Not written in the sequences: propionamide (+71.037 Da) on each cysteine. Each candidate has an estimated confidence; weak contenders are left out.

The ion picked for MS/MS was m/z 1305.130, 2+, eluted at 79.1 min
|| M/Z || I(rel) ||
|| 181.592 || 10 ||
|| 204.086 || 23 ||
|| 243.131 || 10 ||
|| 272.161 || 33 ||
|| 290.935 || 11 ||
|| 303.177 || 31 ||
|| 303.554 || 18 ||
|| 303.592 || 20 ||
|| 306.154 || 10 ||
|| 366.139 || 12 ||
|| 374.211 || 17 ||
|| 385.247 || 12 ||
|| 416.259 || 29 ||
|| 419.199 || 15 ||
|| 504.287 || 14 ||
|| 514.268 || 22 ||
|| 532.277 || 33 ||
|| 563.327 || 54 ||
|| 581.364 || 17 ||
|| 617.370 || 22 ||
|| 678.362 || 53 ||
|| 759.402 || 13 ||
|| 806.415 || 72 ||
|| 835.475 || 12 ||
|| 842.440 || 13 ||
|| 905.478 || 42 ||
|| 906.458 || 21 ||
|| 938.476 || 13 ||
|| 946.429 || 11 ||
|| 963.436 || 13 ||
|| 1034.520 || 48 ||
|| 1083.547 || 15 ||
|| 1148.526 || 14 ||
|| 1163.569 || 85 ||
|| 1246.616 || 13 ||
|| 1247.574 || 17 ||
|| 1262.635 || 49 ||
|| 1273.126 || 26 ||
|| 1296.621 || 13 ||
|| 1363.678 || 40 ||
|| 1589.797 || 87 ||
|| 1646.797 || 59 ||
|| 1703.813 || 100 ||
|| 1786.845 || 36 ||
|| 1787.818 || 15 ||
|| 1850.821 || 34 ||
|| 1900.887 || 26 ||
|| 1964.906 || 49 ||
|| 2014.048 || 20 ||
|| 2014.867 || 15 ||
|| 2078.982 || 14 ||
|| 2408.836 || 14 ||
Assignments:
303.177 → y2 +QR
416.259 → y3 +L
563.327 → y4 +F
678.362 → y5 +D
806.415 → y6 +Q
905.478 → y7 +V
1034.520 → y8 +E
1163.569 → y9 +E
1262.635 → y10 +V
1363.678 → y11 +T
1589.797 → y13 +PE
1646.797 → y14 +G
1703.813 → y15 +G
1964.906 → y17 +NM(+15.99)
272.161 → b3 +TGI
385.247 → b4 +L
532.277 → b5 +M(+15.99)
759.402 → b7 +LN
906.458 → b8 +M(+15.99)
1900.887 → y17-CH4SO
514.268 → b5-H2O
581.364 → b6-CH4SO
842.440 → b8-CH4SO
946.429 → b9-NH3
1786.845 → b17-NH3
504.287 → a5
1273.126 → precursor-CH4SO++
1296.621 → precursor-NH3++
374.211 → int. ILM(+15.99)
Top candidate: TGILM(+15.99)LNM(+15.99)GGPETVEEVQDFLQR (prob. 99%)
Modified residues: oxidation on M5 and oxidation on M8
Intensity explained: 75%
Cleavages seen: 18 of 22
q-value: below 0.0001
Organism: Bos taurus
Precursor neutral mass: 2608.245 Da
Stretches of unproven order: T1-I3, P11-E12, Q22-R23

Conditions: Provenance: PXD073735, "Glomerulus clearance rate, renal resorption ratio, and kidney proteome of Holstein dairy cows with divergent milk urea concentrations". In terms of species, the sample is from Bos taurus. Sample conditions: strain: German Holstein; material: kidney cortex and medulla; medium: total mixed ration, 15% crude protein. For digestion, trypsin was used. Data were collected on Q Exactive HF.